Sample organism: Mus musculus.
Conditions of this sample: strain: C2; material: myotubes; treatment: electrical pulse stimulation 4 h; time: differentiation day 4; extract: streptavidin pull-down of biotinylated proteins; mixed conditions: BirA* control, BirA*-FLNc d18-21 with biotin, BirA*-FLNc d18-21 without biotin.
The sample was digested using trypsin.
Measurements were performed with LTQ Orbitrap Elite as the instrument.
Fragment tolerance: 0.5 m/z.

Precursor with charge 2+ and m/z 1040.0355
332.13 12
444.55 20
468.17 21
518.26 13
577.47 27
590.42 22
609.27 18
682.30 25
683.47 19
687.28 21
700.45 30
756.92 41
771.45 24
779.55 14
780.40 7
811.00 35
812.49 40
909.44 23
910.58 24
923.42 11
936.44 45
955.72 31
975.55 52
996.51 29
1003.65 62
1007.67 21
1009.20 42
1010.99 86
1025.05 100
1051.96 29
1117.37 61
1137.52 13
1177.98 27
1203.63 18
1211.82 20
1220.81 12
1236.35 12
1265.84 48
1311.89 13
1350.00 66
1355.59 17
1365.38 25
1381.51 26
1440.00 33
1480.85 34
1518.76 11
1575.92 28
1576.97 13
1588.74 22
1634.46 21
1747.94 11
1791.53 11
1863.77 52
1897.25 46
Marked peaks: 332.13 -> y2, 923.42 -> y7, 1265.84 -> y10, 1480.85 -> y12, 996.51 -> y17(2+), 700.45 -> b7, 1747.94 -> b16, 590.42 -> y4-H2O, 1575.92 -> y13-H2O, 468.17 -> b5-H2O, 909.44 -> b9-H2O, 910.58 -> b9-NH3, 1576.97 -> y13-H2O isotope
Sequences that fit: {"SLDAVITNLTQGEEYLFR[+10.0083]": 0.90}
Monoisotopic mass: 2078.0560 Da
Matched intensity: 19%
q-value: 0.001
Residues whose order the peaks leave open: L2-I6, L9-Q11, G12-L16, F17-R18